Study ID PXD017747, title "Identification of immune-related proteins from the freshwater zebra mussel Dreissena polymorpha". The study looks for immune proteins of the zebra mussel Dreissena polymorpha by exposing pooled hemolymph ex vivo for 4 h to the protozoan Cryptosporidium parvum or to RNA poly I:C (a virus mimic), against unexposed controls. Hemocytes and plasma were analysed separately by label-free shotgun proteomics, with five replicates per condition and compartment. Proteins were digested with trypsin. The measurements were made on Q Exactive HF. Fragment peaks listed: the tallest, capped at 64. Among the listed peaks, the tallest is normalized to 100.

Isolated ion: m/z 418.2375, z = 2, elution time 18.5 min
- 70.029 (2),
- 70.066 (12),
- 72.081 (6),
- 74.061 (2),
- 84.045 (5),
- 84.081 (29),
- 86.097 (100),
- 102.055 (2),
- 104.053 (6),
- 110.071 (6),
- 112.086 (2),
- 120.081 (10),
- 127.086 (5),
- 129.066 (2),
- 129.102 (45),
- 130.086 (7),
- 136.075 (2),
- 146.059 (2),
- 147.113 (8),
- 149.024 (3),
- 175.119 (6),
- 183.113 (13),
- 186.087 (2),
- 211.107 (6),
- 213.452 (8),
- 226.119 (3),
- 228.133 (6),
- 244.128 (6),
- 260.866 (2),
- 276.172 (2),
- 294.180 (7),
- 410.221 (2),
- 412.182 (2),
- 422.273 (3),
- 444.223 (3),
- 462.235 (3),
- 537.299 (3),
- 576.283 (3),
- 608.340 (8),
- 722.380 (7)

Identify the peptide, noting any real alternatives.
LNADKFK (0.99)

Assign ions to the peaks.
imm. L/I at 86.097, y1-H2O at 129.102, imm. K-NH3 at 84.081, imm. F at 120.081, y5 at 608.340, y1 at 147.113, y2 at 294.180, y1-NH3 at 130.086, y6 at 722.380, b2 at 228.133, internal-DK at 244.128, b2-NH3 at 211.107, internal-ADKF at 462.235, y4 at 537.299, y3 at 422.273, internal-NA at 186.087, y2-H2O at 276.172

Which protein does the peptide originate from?
Tumor suppressor candidate 3 (DPMN_116978, A0A9D4KPN3), residues 51 to 57.